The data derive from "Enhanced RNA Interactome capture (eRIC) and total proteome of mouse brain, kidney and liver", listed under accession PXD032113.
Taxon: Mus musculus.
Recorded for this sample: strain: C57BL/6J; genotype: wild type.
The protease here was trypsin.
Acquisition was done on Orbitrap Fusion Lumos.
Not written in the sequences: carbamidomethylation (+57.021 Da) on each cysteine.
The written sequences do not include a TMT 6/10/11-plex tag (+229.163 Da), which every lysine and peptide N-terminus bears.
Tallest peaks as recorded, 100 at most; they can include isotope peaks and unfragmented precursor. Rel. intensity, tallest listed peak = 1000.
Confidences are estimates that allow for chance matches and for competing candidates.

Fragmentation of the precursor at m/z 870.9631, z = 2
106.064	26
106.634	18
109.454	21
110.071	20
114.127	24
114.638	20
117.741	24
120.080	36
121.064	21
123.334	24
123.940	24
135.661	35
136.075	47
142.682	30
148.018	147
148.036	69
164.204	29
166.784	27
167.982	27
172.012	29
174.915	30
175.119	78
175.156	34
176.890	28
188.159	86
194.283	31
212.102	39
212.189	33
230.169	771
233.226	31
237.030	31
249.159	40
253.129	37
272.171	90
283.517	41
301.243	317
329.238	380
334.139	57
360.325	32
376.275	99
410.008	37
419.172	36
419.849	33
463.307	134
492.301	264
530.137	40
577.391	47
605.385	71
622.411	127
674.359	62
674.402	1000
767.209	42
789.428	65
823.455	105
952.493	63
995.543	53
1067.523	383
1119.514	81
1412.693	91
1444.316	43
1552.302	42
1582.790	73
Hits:
#1 VYLW(diox)EDPNSK - highly likely, 90%
Modified residues: dioxidation on W4; Chemical formula: C74[13C]8H123N15[15N]2O24; Monoisotopic mass: 1739.9136 Da; Precursor error: -1.1 ppm; Bonds covered: 8 of 9; Protein: Fatty acid synthase (Fasn, P19096); Order taken from the database: P7-N8
Annotated peaks: y1 = 376.28, y2 = 463.31, y4 = 674.40, y5 = 789.43, y9 = 1412.69, b1 = 329.24, b2 = 492.30, b3 = 605.39, b4 = 823.46, b5 = 952.49, b6 = 1067.52, y7-NH3 = 1119.51, a1 = 301.24, a3 = 577.39, int(PN) = 212.10, imm Y = 136.08, tag ion = 230.17